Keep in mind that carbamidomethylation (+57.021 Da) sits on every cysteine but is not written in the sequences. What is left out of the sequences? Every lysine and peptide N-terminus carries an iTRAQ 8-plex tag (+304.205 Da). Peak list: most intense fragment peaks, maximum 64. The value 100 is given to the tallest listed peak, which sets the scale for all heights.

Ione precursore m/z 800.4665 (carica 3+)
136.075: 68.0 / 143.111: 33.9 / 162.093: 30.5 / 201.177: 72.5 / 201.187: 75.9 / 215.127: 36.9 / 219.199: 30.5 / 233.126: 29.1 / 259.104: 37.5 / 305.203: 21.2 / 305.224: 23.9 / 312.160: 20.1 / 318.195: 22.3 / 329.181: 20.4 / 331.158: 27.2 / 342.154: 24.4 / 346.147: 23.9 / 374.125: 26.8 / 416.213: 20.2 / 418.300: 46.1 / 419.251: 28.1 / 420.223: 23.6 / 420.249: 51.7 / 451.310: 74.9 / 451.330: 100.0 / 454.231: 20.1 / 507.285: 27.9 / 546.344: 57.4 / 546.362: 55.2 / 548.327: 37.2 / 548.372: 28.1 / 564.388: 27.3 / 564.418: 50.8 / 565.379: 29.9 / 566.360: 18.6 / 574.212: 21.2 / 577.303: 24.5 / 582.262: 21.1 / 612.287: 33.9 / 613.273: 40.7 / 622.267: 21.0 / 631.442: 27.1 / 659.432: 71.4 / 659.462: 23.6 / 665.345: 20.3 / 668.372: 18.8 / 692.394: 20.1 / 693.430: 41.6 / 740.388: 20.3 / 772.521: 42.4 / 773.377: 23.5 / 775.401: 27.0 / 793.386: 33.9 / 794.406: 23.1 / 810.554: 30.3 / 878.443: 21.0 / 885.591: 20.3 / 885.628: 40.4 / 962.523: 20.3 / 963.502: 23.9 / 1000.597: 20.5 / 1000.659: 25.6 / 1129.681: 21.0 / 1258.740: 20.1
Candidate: LQIILDEEAEMFVLK
Match confidence: secure, 99%
Alternatives: nothing close
Mods: only the fixed ones; Calculated mass: 2398.3643 Da; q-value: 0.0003; Neutral mass: 2398.378 Da; Order taken from the database: D6-E7, A9-M11, F12-L14
Peak assignments:
136.075: 68.0 "none" / 143.111: 33.9 "none" / 162.093: 30.5 "none" / 201.177: 72.5 "none" / 201.187: 75.9 "none" / 215.127: 36.9 "none" / 219.199: 30.5 "none" / 233.126: 29.1 "none" / 259.104: 37.5 "none" / 305.203: 21.2 "none" / 305.224: 23.9 "none" / 312.160: 20.1 "none" / 318.195: 22.3 "none" / 329.181: 20.4 "none" / 331.158: 27.2 "none" / 342.154: 24.4 "none" / 346.147: 23.9 "none" / 374.125: 26.8 "none" / 416.213: 20.2 "none" / 418.300: 46.1 "b1+" / 419.251: 28.1 "none" / 420.223: 23.6 "none" / 420.249: 51.7 "none" / 451.310: 74.9 "y1+" / 451.330: 100.0 "none" / 454.231: 20.1 "none" / 507.285: 27.9 "none" / 546.344: 57.4 "none" / 546.362: 55.2 "b2+" / 548.327: 37.2 "none" / 548.372: 28.1 "none" / 564.388: 27.3 "none" / 564.418: 50.8 "none" / 565.379: 29.9 "none" / 566.360: 18.6 "none" / 574.212: 21.2 "none" / 577.303: 24.5 "none" / 582.262: 21.1 "none" / 612.287: 33.9 "none" / 613.273: 40.7 "none" / 622.267: 21.0 "none" / 631.442: 27.1 "a3+" / 659.432: 71.4 "b3+" / 659.462: 23.6 "none" / 665.345: 20.3 "none" / 668.372: 18.8 "none" / 692.394: 20.1 "none" / 693.430: 41.6 "none" / 740.388: 20.3 "none" / 772.521: 42.4 "b4+" / 773.377: 23.5 "none" / 775.401: 27.0 "none" / 793.386: 33.9 "none" / 794.406: 23.1 "none" / 810.554: 30.3 "y4+" / 878.443: 21.0 "none" / 885.591: 20.3 "b5+" / 885.628: 40.4 "none" / 962.523: 20.3 "none" / 963.502: 23.9 "none" / 1000.597: 20.5 "none" / 1000.659: 25.6 "none" / 1129.681: 21.0 "b7+" / 1258.740: 20.1 "b8+"

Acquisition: Taxon: Arachis hypogaea. Experimental condition: run type: fraction series; material: shell; extract: high-pH reversed-phase peptide fraction; itraq channels: mixed treatment conditions. Digestion of the proteins employed trypsin. Mass spectrometer used: TripleTOF 5600.